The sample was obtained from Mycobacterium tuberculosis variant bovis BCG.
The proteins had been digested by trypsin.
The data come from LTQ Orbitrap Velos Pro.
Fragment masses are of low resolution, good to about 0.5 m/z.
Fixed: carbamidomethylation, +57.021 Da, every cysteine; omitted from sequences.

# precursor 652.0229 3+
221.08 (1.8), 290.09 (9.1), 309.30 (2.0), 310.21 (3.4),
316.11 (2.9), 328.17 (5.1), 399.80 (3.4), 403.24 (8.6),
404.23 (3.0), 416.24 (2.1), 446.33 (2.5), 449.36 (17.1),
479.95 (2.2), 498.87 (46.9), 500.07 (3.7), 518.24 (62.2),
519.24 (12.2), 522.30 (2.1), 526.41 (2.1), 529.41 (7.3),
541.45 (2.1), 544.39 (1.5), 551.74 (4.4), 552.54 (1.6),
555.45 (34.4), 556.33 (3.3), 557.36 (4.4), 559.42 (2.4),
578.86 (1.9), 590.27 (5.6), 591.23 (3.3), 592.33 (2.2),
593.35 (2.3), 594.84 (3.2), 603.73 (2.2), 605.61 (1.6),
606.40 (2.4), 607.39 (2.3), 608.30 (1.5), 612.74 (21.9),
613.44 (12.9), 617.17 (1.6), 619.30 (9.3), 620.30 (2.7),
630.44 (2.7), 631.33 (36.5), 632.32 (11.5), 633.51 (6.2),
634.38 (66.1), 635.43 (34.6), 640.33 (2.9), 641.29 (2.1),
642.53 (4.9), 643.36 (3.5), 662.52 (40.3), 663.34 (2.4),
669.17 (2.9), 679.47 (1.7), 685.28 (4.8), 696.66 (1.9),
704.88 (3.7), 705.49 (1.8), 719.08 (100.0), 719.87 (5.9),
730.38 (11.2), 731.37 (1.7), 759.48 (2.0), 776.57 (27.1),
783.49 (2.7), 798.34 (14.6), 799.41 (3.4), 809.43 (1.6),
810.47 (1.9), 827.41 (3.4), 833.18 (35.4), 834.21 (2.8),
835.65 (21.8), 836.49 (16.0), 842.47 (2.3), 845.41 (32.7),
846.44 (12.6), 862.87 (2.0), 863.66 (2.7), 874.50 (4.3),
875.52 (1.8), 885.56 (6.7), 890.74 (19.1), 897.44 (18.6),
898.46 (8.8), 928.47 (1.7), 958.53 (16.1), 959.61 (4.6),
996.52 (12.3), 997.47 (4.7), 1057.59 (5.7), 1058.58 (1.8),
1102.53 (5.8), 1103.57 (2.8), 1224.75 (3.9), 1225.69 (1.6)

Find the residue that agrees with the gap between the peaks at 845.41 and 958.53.
The gap amounts to 113.12; the matching residue is leucine or isoleucine (L/I) at residue mass 113.08.

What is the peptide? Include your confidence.
RVCPGDIVVLDVLDLDR
Assignment confidence: high, 99%
Close rivals: none close

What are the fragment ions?
719.08 = b13^2, 518.24 = y4, 498.87 = b9^2, 662.52 = b12^2, 631.33 = y5, 833.18 = b15^2, 555.45 = b10^2, 845.41 = y7, 776.57 = b14^2, 612.74 = b11^2, 890.74 = b16^2 or y16-H2O^2, 897.44 = b8, 449.36 = b8^2, 958.53 = y8, 798.34 = b7, 846.44 = y7 M+1, 996.52 = b9, 519.24 = y4 M+1, 632.32 = y5 M+1, 730.38 = y6, 290.09 = y2, 898.46 = b8 M+1, 403.24 = y3, 529.41 = y9^2, 1057.59 = y9, 685.28 = b6, 997.47 = b9 M+1, 959.61 = y8 M+1, 1224.75 = b11, 827.41 = y7-H2O, 799.41 = b7 M+1, 404.23 = y3 M+1, 416.24 = b3, 1058.58 = y9 M+1, 731.37 = y6 M+1, 1225.69 = b11 M+1

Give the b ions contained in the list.
b3, b6, b7, b8, b9, b10, b11, b12, b13, b14 and b15.